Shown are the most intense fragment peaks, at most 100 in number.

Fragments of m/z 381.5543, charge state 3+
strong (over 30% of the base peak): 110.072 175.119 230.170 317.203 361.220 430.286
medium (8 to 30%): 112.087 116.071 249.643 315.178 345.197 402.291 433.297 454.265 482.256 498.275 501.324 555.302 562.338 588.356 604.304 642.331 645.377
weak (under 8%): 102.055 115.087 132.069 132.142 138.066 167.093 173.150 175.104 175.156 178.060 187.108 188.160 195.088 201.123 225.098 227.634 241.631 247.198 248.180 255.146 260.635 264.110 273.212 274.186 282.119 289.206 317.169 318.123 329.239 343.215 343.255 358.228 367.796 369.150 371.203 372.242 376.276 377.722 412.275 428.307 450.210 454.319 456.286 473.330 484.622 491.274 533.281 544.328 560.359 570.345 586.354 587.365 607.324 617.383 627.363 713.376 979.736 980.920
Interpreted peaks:
110.072 → Imm-H
175.119 → y1+
430.286 → b2+
361.220 → y3+
230.170 → whole tag
317.203 → b1+
501.324 → b3+
588.356 → b4+
402.291 → a2+
645.377 → b5+
112.087 → Imm-R-NH3
642.331 → y6+
498.275 → y4+
555.302 → y5+
249.643 → y4++
195.088 → int GH
167.093 → int GH-CO
274.186 → y2+
473.330 → a3+
560.359 → a4+
225.098 → int HS
289.206 → a1+
282.119 → int SGH
187.108 → int SV
412.275 → b2-H2O+
264.110 → int SGH-H2O
570.345 → b4-H2O+
713.376 → y7+
627.363 → b5-H2O+
617.383 → a5+
369.150 → int SGHS
Sequence: [+229.1629]-SLASGHSVR (almost certain)
Explained intensity: 71%
Cleavages seen: 8 of 8
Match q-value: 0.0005
Observed mass: 1141.641 Da
Specificity: one end was not made by the enzyme
Order not fixed by the main ion series: none

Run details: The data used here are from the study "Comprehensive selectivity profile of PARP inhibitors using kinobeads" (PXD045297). The sample was taken from Homo sapiens. Sample conditions: material: lysate mix of HEK293, K-562, HepG2 cells and placenta; method: kinobeads pull-down, TMT labelled. The enzyme used for digestion was trypsin.